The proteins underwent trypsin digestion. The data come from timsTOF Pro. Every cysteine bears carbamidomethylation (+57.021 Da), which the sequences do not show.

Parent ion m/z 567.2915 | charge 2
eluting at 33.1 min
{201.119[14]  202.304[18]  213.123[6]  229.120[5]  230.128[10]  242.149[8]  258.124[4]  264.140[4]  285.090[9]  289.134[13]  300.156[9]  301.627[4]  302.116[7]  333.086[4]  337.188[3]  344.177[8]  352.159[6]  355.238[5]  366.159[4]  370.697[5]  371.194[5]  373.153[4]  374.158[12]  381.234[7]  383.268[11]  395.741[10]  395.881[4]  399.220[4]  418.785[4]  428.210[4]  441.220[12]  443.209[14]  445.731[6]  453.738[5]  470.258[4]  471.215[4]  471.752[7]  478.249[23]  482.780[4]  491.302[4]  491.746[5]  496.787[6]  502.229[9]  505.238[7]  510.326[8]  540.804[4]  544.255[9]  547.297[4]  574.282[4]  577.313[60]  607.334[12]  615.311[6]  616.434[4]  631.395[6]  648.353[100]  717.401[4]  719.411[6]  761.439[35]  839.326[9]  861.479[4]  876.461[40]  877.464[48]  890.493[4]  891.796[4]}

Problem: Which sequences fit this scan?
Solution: AWDIAVATMR (confident, 99%)

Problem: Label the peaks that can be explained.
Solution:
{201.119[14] [unknown]  202.304[18] [unknown]  213.123[6] [unknown]  229.120[5] [int DI]  230.128[10] [a2]  242.149[8] [int AVA]  258.124[4] [b2]  264.140[4] [unknown]  285.090[9] [unknown]  289.134[13] [y2-NH3]  300.156[9] [int DIA]  301.627[4] [unknown]  302.116[7] [int WD]  333.086[4] [unknown]  337.188[3] [unknown]  344.177[8] [unknown]  352.159[6] [unknown]  355.238[5] [int IAVA]  366.159[4] [unknown]  370.697[5] [unknown]  371.194[5] [unknown]  373.153[4] [b3]  374.158[12] [unknown]  381.234[7] [unknown]  383.268[11] [unknown]  395.741[10] [unknown]  395.881[4] [unknown]  399.220[4] [unknown]  418.785[4] [unknown]  428.210[4] [unknown]  441.220[12] [unknown]  443.209[14] [unknown]  445.731[6] [unknown]  453.738[5] [unknown]  470.258[4] [unknown]  471.215[4] [unknown]  471.752[7] [unknown]  478.249[23] [y4]  482.780[4] [unknown]  491.302[4] [unknown]  491.746[5] [unknown]  496.787[6] [unknown]  502.229[9] [unknown]  505.238[7] [unknown]  510.326[8] [unknown]  540.804[4] [unknown]  544.255[9] [unknown]  547.297[4] [unknown]  574.282[4] [unknown]  577.313[60] [y5]  607.334[12] [unknown]  615.311[6] [unknown]  616.434[4] [unknown]  631.395[6] [unknown]  648.353[100] [y6]  717.401[4] [unknown]  719.411[6] [unknown]  761.439[35] [y7]  839.326[9] [unknown]  861.479[4] [unknown]  876.461[40] [y8]  877.464[48] [unknown]  890.493[4] [unknown]  891.796[4] [unknown]}